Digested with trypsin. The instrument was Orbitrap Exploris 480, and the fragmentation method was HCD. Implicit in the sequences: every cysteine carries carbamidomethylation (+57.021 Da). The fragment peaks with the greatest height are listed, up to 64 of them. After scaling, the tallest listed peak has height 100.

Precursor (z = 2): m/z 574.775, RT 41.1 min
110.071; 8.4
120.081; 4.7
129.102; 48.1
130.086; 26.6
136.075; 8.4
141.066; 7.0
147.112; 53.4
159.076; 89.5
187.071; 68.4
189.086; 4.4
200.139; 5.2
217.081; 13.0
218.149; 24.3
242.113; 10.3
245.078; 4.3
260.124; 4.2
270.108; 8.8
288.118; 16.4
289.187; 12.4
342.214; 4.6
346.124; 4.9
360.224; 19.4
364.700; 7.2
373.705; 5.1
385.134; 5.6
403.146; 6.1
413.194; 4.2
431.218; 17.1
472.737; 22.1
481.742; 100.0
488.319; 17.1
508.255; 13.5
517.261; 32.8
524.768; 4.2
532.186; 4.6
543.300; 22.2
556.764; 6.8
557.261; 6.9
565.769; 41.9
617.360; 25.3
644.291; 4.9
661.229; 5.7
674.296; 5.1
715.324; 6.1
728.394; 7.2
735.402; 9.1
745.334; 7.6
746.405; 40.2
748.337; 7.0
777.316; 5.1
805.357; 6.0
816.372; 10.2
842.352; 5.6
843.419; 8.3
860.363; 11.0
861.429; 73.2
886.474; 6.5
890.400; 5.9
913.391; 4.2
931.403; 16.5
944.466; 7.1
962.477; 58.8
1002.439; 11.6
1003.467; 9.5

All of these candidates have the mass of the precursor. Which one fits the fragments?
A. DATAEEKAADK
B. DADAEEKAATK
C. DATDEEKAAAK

DATDEEKAAAK, choice C. Matched b and y ions: 11 for A, 6 for B and 21 for C.

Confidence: near certain
Labelled peaks: 481.742 y9²⁺ | 159.076 a2 | 861.429 y8 | 187.071 b2 | 962.477 y9 | 147.112 y1 | 129.102 y1-H2O | 565.769 prec-H2O²⁺ | 746.405 y7 | 517.261 y10²⁺ | 130.086 y1-NH3 | 617.360 y6 | 218.149 y2 | 472.737 y9-H2O²⁺ | 360.224 y4 | 431.218 y8²⁺ | 488.319 y5 | 931.403 b9 | 288.118 b3 | 508.255 y10-H2O²⁺ | 217.081 internal TD | 289.187 y3 | 1002.439 b10 | 860.363 b8 | 270.108 b3-H2O | 843.419 y8-H2O | 364.700 y7-H2O²⁺ | 728.394 y7-H2O | 944.466 y9-H2O | 403.146 b4 | 661.229 b6 | 842.352 b8-H2O | 385.134 b4-H2O | 200.139 y2-H2O | 373.705 y7²⁺ | 346.124 internal TDE | 342.214 y4-H2O | 532.186 b5 | 189.086 internal TD-CO | 245.078 internal DE | 260.124 a3 | 913.391 b9-H2O